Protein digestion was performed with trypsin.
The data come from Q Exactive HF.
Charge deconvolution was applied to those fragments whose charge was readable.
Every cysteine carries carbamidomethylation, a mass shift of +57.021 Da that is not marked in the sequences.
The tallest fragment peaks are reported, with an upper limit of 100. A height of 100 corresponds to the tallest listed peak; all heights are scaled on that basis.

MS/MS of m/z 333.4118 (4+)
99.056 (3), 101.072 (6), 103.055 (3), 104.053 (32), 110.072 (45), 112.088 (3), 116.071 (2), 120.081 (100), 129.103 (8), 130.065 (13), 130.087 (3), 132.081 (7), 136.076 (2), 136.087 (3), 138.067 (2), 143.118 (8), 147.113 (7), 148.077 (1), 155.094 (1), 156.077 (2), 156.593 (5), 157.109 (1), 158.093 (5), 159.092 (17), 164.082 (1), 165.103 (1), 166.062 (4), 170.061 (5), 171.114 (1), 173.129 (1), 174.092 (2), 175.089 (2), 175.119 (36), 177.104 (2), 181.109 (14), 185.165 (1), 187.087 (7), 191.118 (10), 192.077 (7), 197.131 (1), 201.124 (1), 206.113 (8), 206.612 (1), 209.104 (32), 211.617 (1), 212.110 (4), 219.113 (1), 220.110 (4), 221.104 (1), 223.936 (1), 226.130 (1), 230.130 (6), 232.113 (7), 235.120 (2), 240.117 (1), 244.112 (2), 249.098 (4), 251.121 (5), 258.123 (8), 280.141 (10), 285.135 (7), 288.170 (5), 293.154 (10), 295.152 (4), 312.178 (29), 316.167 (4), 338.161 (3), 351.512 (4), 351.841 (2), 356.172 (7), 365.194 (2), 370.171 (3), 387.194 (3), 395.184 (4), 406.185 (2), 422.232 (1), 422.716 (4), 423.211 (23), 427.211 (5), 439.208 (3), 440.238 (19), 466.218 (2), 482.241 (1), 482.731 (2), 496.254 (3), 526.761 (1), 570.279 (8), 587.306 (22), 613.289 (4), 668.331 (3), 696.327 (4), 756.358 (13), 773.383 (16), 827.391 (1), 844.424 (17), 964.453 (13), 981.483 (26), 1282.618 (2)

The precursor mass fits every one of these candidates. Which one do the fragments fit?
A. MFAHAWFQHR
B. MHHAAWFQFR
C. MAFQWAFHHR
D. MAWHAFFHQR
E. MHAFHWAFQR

Answer: A
For the b and y ions, the match counts are 13 for A, 1 for B, 5 for C, 3 for D and 5 for E.

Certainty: 99%
Assigned peaks: 120.081 imm(F), 110.072 imm(H), 175.119 y1, 104.053 imm(M), 209.104 int(AH), 312.178 y2, 981.483 y7, 423.211 y3-NH3, 587.306 y4, 440.238 y3, 844.424 y6, 159.092 imm(W), 773.383 y5, 181.109 int(AH-CO), 756.358 y5-NH3, 964.453 y7-NH3, 280.141 int(AHA), 191.118 int(FA-CO), 258.123 int(AW), 570.279 y4-NH3, 356.172 int(FAH), 230.130 int(AW-CO), 101.072 imm(Q), 427.211 int(FAHA), 156.593 y2 2+, 158.093 y1-NH3, 251.121 a2, 295.152 y2-NH3, 422.716 y6 2+, 395.184 int(HAW), 212.110 y3-NH3 2+, 351.512 y8 3+, 387.194 y5 2+, 112.088 imm(R-NH3), 482.731 y7-NH3 2+, 466.218 int(AHAW), 244.112 b4 2+, 526.761 y8 2+, 219.113 int(FA), 827.391 y6-NH3, 157.109 y1-H2O